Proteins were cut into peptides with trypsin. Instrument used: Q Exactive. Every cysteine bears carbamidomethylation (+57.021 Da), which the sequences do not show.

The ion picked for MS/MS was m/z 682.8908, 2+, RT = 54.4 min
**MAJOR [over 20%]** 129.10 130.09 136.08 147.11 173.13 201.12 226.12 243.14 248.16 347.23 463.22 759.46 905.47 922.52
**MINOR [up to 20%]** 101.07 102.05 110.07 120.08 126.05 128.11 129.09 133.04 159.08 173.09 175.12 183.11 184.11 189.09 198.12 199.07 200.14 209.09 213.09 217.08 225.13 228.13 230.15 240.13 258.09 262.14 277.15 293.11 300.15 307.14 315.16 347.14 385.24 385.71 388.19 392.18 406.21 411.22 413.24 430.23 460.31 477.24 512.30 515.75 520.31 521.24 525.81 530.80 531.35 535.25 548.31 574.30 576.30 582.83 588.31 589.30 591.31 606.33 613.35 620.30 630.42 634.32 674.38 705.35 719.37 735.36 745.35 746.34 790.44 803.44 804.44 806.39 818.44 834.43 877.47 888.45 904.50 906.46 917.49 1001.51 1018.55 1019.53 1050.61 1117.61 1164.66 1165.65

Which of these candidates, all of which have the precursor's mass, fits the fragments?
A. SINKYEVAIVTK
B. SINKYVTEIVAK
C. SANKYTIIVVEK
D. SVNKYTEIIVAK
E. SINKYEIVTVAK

(A)
b and y ions matched to peaks: 20 for A, 10 for B, 2 for C, 1 for D and 12 for E.

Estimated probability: 99%
Interpreted peaks:
- 147.11: y1
- 248.16: y2
- 347.23: y3
- 460.31: y4
- 531.35: y5
- 630.42: y6
- 759.46: y7
- 922.52: y8
- 1050.61: y9
- 525.81: y9 2+
- 1164.66: y10
- 582.83: y10 2+
- 201.12: b2
- 315.16: b3
- 606.33: b5
- 735.36: b6
- 834.43: b7
- 905.47: b8
- 1018.55: b9
- 1117.61: b10
- 129.10: y1-H2O
- 130.09: y1-NH3
- 230.15: y2-H2O
- 904.50: y8-H2O
- 183.11: b2-H2O
- 588.31: b5-H2O
- 589.30: b5-NH3
- 888.45: b8-NH3
- 1001.51: b9-NH3
- 173.13: a2
- 674.38: parent-NH3 2+
- 200.14: int(IN-CO)
- 228.13: int(IN)
- 243.14: int(NK)
- 293.11: int(YE)
- 300.15: int(EVA)
- 385.24: int(AIVT)
- 392.18: int(YEV)
- 406.21: int(NKY)
- 413.24: int(EVAI)
- 463.22: int(YEVA)
- 535.25: int(NKYE)
- 102.05: imm E
- 136.08: imm Y